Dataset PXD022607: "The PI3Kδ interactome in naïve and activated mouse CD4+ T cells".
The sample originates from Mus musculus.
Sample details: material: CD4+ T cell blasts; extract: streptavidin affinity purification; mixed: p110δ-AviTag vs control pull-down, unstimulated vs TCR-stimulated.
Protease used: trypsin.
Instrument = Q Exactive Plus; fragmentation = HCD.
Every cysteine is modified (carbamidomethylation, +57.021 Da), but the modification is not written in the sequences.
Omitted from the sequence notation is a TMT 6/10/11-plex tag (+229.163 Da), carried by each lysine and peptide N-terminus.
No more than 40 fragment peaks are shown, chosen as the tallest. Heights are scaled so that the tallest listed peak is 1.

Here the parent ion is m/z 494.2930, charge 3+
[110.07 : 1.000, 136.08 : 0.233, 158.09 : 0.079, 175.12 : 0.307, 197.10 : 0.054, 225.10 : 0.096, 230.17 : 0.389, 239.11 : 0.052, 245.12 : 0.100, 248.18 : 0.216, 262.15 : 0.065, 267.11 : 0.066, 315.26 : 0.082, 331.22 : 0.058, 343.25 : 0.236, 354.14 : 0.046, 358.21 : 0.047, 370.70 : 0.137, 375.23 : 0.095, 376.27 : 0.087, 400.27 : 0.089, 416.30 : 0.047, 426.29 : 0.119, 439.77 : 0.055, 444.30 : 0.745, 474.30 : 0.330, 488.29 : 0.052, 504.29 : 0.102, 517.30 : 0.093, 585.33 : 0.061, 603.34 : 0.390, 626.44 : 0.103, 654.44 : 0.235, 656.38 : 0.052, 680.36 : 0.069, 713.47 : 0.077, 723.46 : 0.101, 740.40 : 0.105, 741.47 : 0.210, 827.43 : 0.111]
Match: LTPLSHEVISR
Confidence in the match: 99%
PTMs: only the fixed ones | Elemental formula: C63[13C]4H114N17[15N]O19 | Calculated mass: 1479.8612 Da | Bond coverage: 9 of 10 | Species: Mus musculus | Observed mass: 1479.857 Da
Interpreted peaks:
[110.07 : 1.000 = imm(H), 136.08 : 0.233 = unassigned, 158.09 : 0.079 = y1-NH3, 175.12 : 0.307 = y1, 197.10 : 0.054 = SH-CO internal, 225.10 : 0.096 = SH internal, 230.17 : 0.389 = cleaved tag, 239.11 : 0.052 = HE-CO internal, 245.12 : 0.100 = y2-NH3, 248.18 : 0.216 = unassigned, 262.15 : 0.065 = y2, 267.11 : 0.066 = HE internal, 315.26 : 0.082 = a1, 331.22 : 0.058 = unassigned, 343.25 : 0.236 = b1, 354.14 : 0.046 = SHE internal, 358.21 : 0.047 = y3-NH3, 370.70 : 0.137 = y6^2, 375.23 : 0.095 = y3, 376.27 : 0.087 = unassigned, 400.27 : 0.089 = unassigned, 416.30 : 0.047 = a2, 426.29 : 0.119 = b2-H2O, 439.77 : 0.055 = b6^2, 444.30 : 0.745 = b2, 474.30 : 0.330 = y4, 488.29 : 0.052 = prec-H2O^3, 504.29 : 0.102 = b7^2, 517.30 : 0.093 = unassigned, 585.33 : 0.061 = y5-H2O, 603.34 : 0.390 = y5, 626.44 : 0.103 = a4, 654.44 : 0.235 = b4, 656.38 : 0.052 = unassigned, 680.36 : 0.069 = unassigned, 713.47 : 0.077 = a5, 723.46 : 0.101 = b5-H2O, 740.40 : 0.105 = y6, 741.47 : 0.210 = b5, 827.43 : 0.111 = y7]